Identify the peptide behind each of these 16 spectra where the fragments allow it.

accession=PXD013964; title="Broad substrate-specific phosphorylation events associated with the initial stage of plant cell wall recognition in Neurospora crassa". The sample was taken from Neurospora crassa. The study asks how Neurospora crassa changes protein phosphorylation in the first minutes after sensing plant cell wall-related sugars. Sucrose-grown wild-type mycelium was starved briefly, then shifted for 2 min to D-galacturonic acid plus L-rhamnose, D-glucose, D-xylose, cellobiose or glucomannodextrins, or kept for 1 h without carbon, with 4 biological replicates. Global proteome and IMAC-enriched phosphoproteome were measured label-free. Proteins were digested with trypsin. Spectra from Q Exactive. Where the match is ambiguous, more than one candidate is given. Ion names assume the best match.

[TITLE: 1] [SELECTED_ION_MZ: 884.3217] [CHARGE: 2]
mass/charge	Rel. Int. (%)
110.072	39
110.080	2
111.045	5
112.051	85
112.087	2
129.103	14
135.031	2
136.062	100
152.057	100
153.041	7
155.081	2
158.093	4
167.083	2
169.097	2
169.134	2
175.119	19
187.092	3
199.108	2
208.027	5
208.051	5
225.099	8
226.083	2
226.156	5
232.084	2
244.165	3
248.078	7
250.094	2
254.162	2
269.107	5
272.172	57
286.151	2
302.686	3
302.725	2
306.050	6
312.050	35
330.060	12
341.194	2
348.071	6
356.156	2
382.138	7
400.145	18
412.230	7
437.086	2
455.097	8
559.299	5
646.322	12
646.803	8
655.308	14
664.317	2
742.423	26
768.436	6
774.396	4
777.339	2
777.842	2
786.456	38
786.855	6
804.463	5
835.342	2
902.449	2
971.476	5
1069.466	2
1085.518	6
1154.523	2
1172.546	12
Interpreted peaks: [(175.119, "y1"), (272.172, "y2"), (400.145, "b3"), (158.093, "y1-NH3"), (254.162, "y2-H2O"), (341.194, "y3-H3PO4"), (412.230, "y4-H3PO4"), (559.299, "y5-H3PO4"), (646.322, "y6-H3PO4"), (774.396, "y7-H3PO4"), (902.449, "y8-H3PO4"), (1069.466, "y9-H2O"), (382.138, "b3-H2O"), (835.342, "precursor-H3PO4²⁺"), (110.072, "imm(H)"), (112.087, "imm(R-NH3)")]
Hits: {"MMHS[+79.9663]NSQQSFAS[+79.9663]PR": "90%", "MMHSNS[+79.9663]QQSFAS[+79.9663]PR": "10%"}
Localization is not certain.
Calculated mass: 1766.6307 Da
Precursor error: -1.1 ppm

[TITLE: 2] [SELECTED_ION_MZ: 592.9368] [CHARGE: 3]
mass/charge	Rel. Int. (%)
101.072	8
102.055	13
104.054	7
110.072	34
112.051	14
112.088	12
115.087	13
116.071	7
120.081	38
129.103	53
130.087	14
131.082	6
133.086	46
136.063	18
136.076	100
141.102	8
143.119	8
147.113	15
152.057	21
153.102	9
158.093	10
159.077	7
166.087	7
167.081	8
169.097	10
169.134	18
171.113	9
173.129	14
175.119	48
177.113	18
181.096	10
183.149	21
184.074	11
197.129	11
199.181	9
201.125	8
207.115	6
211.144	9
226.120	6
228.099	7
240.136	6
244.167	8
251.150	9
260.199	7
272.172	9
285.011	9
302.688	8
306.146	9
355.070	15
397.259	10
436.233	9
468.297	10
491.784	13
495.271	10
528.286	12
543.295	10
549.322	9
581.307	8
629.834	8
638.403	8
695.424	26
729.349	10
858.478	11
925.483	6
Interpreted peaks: [(147.113, "y1"), (260.199, "y2"), (397.259, "y3"), (468.297, "y4"), (638.403, "y6"), (695.424, "y7"), (129.103, "y1-H2O"), (130.087, "y1-NH3"), (528.286, "y11-H3PO4²⁺"), (228.099, "b3-H2O"), (110.072, "imm(H)"), (136.076, "imm(Y)")]
Hits: {"SGTSYGAGS[+79.9663]AYGGIAHLK": "60%", "SGTS[+79.9663]YGAGSAYGGIAHLK": "10%", "S[+79.9663]GTSYGAGSAYGGIAHLK": "10%", "SGT[+79.9663]SYGAGSAYGGIAHLK": "5%"}
Localization is not certain.

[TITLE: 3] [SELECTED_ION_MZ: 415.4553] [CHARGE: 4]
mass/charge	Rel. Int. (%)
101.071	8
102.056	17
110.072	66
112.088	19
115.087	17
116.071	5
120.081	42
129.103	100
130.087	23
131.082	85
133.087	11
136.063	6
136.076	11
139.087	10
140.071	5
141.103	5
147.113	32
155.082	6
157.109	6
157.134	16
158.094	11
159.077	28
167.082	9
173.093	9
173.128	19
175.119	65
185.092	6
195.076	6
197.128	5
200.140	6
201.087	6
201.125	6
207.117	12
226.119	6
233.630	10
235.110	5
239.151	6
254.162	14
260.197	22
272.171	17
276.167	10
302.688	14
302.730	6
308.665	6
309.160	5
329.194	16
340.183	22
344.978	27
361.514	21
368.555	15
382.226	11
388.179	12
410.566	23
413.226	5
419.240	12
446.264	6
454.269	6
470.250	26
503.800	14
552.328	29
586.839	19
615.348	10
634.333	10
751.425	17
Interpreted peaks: [(175.119, "y1"), (276.167, "y2"), (413.226, "y3"), (207.117, "y3²⁺"), (470.250, "y4"), (751.425, "y7"), (454.269, "y8²⁺"), (503.800, "y9²⁺"), (552.328, "y10²⁺"), (368.555, "y10³⁺"), (159.077, "b2"), (157.109, "y1-H2O"), (158.094, "y1-NH3"), (586.839, "y11-H3PO4²⁺"), (131.082, "a2"), (102.056, "imm(E)"), (110.072, "imm(H)"), (112.088, "imm(R-NH3)")]
Hits: {"SAETS[+79.9663]PVRPALGHTR": "98%"}
Calculated mass: 1657.7937 Da
Precursor error: -1.0 ppm

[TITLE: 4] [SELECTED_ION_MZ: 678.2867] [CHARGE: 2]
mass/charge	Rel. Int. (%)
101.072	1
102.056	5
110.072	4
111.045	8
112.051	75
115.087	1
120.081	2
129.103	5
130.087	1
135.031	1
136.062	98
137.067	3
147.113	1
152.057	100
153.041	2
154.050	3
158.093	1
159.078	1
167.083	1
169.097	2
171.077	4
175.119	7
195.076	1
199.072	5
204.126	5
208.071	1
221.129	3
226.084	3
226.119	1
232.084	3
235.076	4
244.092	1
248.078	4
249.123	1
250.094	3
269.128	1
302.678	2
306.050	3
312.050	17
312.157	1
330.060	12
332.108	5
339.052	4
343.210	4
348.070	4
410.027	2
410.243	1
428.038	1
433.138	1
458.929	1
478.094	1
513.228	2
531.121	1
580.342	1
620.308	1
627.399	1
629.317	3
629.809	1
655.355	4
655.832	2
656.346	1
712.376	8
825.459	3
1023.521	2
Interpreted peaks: [(175.119, "y1"), (343.210, "y3"), (655.355, "y6"), (712.376, "y7"), (825.459, "y8"), (235.076, "b2"), (531.121, "b4"), (158.093, "y1-NH3"), (1023.521, "y10-H3PO4"), (171.077, "b2-CH4SO"), (433.138, "b4-H3PO4")]
Hits: {"SM[+15.9949]T[+79.9663]DLGPNTPAR": "85%"}
Calculated mass: 1354.5588 Da
Precursor error: +0.0 ppm

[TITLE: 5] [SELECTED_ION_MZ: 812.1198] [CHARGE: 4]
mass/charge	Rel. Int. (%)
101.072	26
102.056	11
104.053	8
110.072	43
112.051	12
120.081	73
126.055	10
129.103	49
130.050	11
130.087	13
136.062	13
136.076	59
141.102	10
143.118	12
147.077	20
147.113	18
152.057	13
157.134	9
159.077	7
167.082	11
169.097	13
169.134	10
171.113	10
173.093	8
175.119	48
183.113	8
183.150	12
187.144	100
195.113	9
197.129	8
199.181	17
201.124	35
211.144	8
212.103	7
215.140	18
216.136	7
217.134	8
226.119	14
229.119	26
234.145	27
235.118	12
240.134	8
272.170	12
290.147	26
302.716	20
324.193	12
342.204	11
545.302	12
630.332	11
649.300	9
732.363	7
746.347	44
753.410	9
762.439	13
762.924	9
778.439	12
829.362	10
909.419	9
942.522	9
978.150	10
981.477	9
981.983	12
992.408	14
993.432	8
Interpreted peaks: [(175.119, "y1"), (290.147, "y2"), (649.300, "y5"), (746.347, "y6"), (909.419, "y7"), (829.362, "b8"), (992.408, "b9"), (981.477, "y17-H3PO4²⁺"), (101.072, "imm(Q)"), (102.056, "imm(E)"), (110.072, "imm(H)"), (120.081, "imm(F)"), (136.076, "imm(Y)"), (981.983, "y17-H3PO4²⁺ isotope")]
Hits: {"GYPHSASEYPPPPQVQS[+79.9663]PSLHYPPFDDR": "70%", "GYPHSASEYPPPPQVQSPS[+79.9663]LHYPPFDDR": "15%"}
Localization is not certain.

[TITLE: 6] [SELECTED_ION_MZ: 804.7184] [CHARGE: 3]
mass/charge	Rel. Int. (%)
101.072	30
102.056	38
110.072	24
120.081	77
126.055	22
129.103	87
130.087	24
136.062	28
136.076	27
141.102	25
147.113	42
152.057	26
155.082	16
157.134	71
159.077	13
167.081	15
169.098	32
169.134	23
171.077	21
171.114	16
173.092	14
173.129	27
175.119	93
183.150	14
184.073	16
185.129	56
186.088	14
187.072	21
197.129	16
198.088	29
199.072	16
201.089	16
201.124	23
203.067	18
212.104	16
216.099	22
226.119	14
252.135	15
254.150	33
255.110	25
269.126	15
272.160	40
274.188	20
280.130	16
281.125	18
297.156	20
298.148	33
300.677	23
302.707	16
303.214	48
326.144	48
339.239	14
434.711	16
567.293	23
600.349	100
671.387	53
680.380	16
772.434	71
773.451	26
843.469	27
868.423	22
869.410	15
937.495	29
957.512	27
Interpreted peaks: [(175.119, "y1"), (303.214, "y2"), (600.349, "y5"), (300.677, "y5²⁺"), (671.387, "y6"), (772.434, "y7"), (843.469, "y8"), (957.512, "y9"), (185.129, "b2"), (272.160, "b3"), (254.150, "b3-H2O"), (157.134, "a2"), (102.056, "imm(E)")]
Hits: {"ALSLAS[+79.9663]TKGGSSDAENATAPAEKR": "45%", "ALSLASTKGGSS[+79.9663]DAENATAPAEKR": "15%", "ALSLAST[+79.9663]KGGSSDAENATAPAEKR": "10%", "ALSLASTKGGS[+79.9663]SDAENATAPAEKR": "10%"}
Localization is not certain.

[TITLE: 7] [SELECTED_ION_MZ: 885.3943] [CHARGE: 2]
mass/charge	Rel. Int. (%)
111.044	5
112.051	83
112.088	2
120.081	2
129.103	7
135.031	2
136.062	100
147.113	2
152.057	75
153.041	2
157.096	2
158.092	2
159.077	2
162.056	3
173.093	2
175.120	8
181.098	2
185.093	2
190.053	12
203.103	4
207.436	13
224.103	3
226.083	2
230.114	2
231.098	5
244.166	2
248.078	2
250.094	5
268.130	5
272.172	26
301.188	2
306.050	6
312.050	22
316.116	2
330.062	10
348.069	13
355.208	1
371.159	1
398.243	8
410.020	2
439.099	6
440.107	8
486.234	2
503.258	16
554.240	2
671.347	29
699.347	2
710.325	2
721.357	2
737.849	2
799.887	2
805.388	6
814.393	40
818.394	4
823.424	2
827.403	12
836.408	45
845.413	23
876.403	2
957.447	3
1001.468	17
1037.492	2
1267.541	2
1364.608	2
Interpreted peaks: [(175.120, "y1"), (503.258, "y5"), (671.347, "y7"), (231.098, "b2"), (1267.541, "b13"), (1364.608, "b14"), (158.092, "y1-NH3"), (486.234, "y5-NH3"), (721.357, "y16-H3PO4²⁺"), (371.159, "b4-H2O"), (1001.468, "b11-H3PO4"), (203.103, "a2"), (836.408, "precursor-H3PO4²⁺"), (876.403, "precursor-H2O²⁺"), (230.114, "int SAA"), (112.088, "imm(R-NH3)")]
Hits: {"TESAAASGRTS[+79.9663]PAPSSGR": "70%", "TESAAAS[+79.9663]GRTSPAPSSGR": "15%"}
Localization is not certain.

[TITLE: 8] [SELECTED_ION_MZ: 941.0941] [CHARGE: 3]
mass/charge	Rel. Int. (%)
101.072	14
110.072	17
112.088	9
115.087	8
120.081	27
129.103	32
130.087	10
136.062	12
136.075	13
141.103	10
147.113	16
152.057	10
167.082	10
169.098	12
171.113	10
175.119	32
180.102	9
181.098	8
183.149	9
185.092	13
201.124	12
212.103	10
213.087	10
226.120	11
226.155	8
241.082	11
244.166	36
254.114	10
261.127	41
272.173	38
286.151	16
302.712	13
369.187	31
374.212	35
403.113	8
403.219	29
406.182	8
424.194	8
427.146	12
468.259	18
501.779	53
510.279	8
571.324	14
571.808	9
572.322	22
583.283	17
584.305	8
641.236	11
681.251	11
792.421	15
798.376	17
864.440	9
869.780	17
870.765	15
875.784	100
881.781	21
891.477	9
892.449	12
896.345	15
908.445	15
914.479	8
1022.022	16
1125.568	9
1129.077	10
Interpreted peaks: [(175.119, "y1"), (272.173, "y2"), (501.779, "y9²⁺"), (286.151, "b2"), (681.251, "b5"), (896.345, "b7"), (571.808, "y11-H3PO4²⁺"), (792.421, "y16-H3PO4²⁺"), (914.479, "y18-H3PO4²⁺"), (1022.022, "y20-H3PO4²⁺"), (1129.077, "y22-H3PO4²⁺"), (369.187, "b3-H3PO4"), (468.259, "b4-H3PO4"), (583.283, "b5-H3PO4"), (798.376, "b7-H3PO4"), (908.445, "precursor-H3PO4³⁺"), (112.088, "imm(R-NH3)"), (120.081, "imm(F)")]
Hits: {"RET[+79.9663]VDTNPFPSSAVAS[+79.9663]PTTAGRFPR": "85%"}
Calculated mass: 2820.2633 Da
Precursor error: -1.0 ppm

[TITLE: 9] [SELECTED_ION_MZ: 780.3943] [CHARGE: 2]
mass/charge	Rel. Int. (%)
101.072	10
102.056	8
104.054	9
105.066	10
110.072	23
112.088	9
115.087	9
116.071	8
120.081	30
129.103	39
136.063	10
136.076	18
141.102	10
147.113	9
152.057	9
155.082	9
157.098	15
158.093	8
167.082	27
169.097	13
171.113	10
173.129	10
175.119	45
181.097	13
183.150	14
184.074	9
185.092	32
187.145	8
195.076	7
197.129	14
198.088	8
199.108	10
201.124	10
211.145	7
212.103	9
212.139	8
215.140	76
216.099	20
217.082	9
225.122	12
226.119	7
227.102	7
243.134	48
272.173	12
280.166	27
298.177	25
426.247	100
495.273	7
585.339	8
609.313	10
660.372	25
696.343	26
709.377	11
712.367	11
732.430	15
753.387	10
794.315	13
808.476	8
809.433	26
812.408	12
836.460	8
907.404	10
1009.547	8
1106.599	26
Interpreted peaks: [(175.119, "y1"), (426.247, "y4"), (794.315, "y7"), (907.404, "y8"), (243.134, "b2"), (158.093, "y1-NH3"), (495.273, "y5-H3PO4"), (609.313, "y6-H3PO4"), (696.343, "y7-H3PO4"), (809.433, "y8-H3PO4"), (1009.547, "y10-H3PO4"), (1106.599, "y11-H3PO4"), (225.122, "b2-H2O"), (102.056, "a1"), (215.140, "a2"), (280.166, "int LPS-H2O"), (298.177, "int LPS"), (112.088, "imm(R-NH3)")]
Hits: {"EILPSILSNS[+79.9663]PPGR": "98%"}
Calculated mass: 1558.7756 Da
Precursor error: -1.0 ppm

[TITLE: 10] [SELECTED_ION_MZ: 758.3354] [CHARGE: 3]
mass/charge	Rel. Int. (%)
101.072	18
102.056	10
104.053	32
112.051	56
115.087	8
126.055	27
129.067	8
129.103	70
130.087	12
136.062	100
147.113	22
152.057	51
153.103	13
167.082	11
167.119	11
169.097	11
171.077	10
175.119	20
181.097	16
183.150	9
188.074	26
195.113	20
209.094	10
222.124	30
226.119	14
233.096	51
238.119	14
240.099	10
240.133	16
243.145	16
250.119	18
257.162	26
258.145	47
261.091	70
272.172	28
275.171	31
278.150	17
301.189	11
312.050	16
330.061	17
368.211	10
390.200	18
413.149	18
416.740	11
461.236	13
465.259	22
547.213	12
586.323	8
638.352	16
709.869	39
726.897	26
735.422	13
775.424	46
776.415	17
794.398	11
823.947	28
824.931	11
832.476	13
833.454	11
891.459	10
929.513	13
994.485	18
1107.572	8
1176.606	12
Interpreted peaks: [(147.113, "y1"), (275.171, "y2"), (390.200, "y3"), (461.236, "y4"), (261.091, "b2"), (129.103, "y1-H2O"), (130.087, "y1-NH3"), (257.162, "y2-H2O"), (258.145, "y2-NH3"), (726.897, "y14-H3PO4²⁺"), (775.424, "y15-H3PO4²⁺"), (823.947, "y16-H3PO4²⁺"), (233.096, "a2"), (101.072, "imm(Q)"), (102.056, "imm(E)"), (104.053, "imm(M)")]
Hits: {"MEST[+79.9663]PPPATRVPT[+79.9663]STVADQK": "30%", "MEST[+79.9663]PPPATRVPTS[+79.9663]TVADQK": "25%", "MEST[+79.9663]PPPATRVPTST[+79.9663]VADQK": "10%", "MES[+79.9663]TPPPATRVPT[+79.9663]STVADQK": "5%"}
Localization is not certain.

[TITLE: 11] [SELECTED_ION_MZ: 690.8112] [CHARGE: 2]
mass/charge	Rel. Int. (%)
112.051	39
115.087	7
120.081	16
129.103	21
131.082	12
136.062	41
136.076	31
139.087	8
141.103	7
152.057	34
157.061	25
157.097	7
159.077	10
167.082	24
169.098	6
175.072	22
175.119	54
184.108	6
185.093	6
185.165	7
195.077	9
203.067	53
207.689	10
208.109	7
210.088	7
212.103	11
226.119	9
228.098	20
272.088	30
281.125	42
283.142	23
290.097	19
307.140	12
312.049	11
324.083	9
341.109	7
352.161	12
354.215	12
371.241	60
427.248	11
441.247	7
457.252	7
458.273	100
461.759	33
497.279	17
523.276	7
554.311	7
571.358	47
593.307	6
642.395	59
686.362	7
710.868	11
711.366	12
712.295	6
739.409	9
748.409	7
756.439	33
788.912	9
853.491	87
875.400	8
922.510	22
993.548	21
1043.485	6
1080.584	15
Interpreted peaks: [(175.119, "y1"), (371.241, "y3"), (458.273, "y4"), (571.358, "y5"), (642.395, "y6"), (756.439, "y7"), (853.491, "y8"), (427.248, "y8²⁺"), (203.067, "b2"), (290.097, "b3"), (354.215, "y3-NH3"), (441.247, "y4-NH3"), (739.409, "y7-NH3"), (922.510, "y9-H3PO4"), (461.759, "y9-H3PO4²⁺"), (993.548, "y10-H3PO4"), (497.279, "y10-H3PO4²⁺"), (1080.584, "y11-H3PO4"), (272.088, "b3-H2O"), (712.295, "b8-H3PO4"), (175.072, "a2"), (131.082, "int SA-CO"), (157.097, "int SP-CO"), (159.077, "int SA"), (167.082, "int SP-H2O"), (184.108, "int PN-CO"), (185.093, "int SP"), (212.103, "int PN"), (283.142, "int PNA")]
Hits: {"SDSAS[+79.9663]PNALSPVR": "99%"}
Calculated mass: 1379.6082 Da
Precursor error: -0.3 ppm

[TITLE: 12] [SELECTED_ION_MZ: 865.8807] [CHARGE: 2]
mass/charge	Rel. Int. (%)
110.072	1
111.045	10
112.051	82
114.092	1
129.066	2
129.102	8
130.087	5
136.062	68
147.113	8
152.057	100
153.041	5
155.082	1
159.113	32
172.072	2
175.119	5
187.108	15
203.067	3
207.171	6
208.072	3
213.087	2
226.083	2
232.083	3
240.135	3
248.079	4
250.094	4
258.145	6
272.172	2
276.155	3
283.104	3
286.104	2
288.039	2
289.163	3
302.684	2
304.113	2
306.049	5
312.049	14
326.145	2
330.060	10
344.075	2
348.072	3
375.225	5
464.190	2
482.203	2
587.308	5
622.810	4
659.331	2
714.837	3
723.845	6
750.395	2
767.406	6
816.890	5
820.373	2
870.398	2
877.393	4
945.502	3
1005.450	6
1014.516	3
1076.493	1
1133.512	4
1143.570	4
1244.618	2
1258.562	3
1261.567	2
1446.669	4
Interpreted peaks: [(147.113, "y1"), (276.155, "y2"), (375.225, "y3"), (587.308, "y5"), (945.502, "y8"), (187.108, "b2"), (129.102, "y1-H2O"), (130.087, "y1-NH3"), (258.145, "y2-H2O"), (1014.516, "y9-H3PO4"), (1143.570, "y10-H3PO4"), (1244.618, "y11-H3PO4"), (622.810, "y11-H3PO4²⁺"), (1446.669, "y13-H3PO4"), (723.845, "y13-H3PO4²⁺"), (1258.562, "b12-H3PO4"), (159.113, "a2"), (816.890, "precursor-H3PO4²⁺"), (286.104, "int SDT-H2O"), (304.113, "int SDT")]
Hits: {"SVSDTES[+79.9663]TTRPDVEK": "75%", "SVSDT[+79.9663]ESTTRPDVEK": "20%"}
Localization is not certain.

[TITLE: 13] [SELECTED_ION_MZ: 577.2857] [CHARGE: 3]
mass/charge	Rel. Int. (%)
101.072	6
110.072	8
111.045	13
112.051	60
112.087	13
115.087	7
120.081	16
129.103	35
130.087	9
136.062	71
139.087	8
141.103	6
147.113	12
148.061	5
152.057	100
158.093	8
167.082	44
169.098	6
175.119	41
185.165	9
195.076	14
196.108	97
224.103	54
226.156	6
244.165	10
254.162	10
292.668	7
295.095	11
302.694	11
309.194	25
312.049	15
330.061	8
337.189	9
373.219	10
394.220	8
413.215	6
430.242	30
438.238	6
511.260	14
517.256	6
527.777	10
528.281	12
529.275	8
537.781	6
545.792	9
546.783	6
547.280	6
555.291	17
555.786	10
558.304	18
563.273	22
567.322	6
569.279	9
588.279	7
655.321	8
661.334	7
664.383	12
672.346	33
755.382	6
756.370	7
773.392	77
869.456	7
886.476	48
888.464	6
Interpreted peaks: [(175.119, "y1"), (373.219, "y3"), (567.322, "y5"), (664.383, "y6"), (226.156, "b2"), (158.093, "y1-NH3"), (112.087, "imm(R-NH3)")]
Hits: {"KPVGT[+79.9663]PSTAM[+15.9949]PPPPTR": "50%", "KPVGTPS[+79.9663]TAM[+15.9949]PPPPTR": "20%", "KPVGTPST[+79.9663]AM[+15.9949]PPPPTR": "20%"}
Localization is not certain.

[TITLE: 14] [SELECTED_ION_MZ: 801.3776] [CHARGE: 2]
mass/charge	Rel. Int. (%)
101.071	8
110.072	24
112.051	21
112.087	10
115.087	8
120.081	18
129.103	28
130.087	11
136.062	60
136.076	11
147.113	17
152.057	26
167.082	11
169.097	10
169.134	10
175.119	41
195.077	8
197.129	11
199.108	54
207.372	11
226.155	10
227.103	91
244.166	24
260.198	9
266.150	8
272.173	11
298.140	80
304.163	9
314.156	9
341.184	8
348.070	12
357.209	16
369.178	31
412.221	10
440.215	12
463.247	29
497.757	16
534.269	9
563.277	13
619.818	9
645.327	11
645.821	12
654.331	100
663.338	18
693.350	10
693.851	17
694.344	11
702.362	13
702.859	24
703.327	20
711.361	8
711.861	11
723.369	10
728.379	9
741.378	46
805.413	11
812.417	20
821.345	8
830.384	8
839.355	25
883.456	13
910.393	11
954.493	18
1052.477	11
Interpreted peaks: [(147.113, "y1"), (244.166, "y2"), (839.355, "y7"), (910.393, "y8"), (1052.477, "y10"), (129.103, "y1-H2O"), (130.087, "y1-NH3"), (226.155, "y2-H2O"), (741.378, "y7-H3PO4"), (821.345, "y7-H2O"), (812.417, "y8-H3PO4"), (883.456, "y9-H3PO4"), (954.493, "y10-H3PO4"), (197.129, "a2"), (101.071, "imm(Q)")]
Hits: {"[-17.0265]-QIVPEAAAPTTES[+79.9663]PK": "80%", "[-17.0265]-QIVPEAAAPTT[+79.9663]ESPK": "5%"}
Localization is not certain.

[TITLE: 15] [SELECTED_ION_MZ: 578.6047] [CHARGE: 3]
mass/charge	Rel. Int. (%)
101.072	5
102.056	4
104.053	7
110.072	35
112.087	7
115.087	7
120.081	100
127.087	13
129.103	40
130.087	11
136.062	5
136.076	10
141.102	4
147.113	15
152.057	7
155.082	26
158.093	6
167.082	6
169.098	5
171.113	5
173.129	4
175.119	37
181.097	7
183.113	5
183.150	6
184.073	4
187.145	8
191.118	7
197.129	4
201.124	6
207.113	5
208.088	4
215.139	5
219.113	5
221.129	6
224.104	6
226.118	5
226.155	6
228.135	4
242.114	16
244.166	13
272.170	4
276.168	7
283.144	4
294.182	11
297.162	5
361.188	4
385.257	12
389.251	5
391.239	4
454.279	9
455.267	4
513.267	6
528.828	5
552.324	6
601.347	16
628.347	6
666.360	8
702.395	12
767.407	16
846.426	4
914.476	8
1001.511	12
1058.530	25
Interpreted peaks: [(147.113, "y1"), (244.166, "y2"), (171.113, "y3²⁺"), (167.082, "b3²⁺"), (129.103, "y1-H2O"), (130.087, "y1-NH3"), (226.155, "y2-H2O"), (169.098, "b2-NH3"), (102.056, "imm(E)"), (104.053, "imm(M)")]
Hits: {"KGM[+15.9949]VVLS[+79.9663]KT[+79.9663]ESGPPK": "35%", "KGM[+15.9949]VVLS[+79.9663]KTES[+79.9663]GPPK": "30%", "KGM[+15.9949]VVLSKT[+79.9663]ES[+79.9663]GPPK": "25%"}
Localization is not certain.

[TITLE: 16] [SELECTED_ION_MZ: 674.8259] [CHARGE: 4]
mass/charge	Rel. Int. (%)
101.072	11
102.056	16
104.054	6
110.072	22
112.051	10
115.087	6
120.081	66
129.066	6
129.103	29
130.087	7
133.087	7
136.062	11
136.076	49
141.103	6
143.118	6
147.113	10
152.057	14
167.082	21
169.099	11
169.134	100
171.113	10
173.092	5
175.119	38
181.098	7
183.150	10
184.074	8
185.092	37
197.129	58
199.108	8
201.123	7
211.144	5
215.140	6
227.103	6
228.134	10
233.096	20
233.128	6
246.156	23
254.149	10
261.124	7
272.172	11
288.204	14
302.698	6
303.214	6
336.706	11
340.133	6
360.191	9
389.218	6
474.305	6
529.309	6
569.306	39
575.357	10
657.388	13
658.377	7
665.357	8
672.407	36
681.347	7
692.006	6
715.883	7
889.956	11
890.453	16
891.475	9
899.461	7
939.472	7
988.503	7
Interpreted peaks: [(175.119, "y1"), (288.204, "y2"), (474.305, "y4"), (575.357, "y5"), (672.407, "y6"), (336.706, "y6²⁺"), (657.388, "b5"), (101.072, "a1"), (110.072, "imm(H)"), (120.081, "imm(F)")]
Hits: {"QRFPKS[+79.9663]PTSALHSGS[+79.9663]PSVPTSVLR": "20%", "QRFPKS[+79.9663]PTS[+79.9663]ALHSGSPSVPTSVLR": "15%", "QRFPKSPTSALHS[+79.9663]GS[+79.9663]PSVPTSVLR": "10%", "QRFPKS[+79.9663]PTSALHS[+79.9663]GSPSVPTSVLR": "10%"}
Localization is not certain.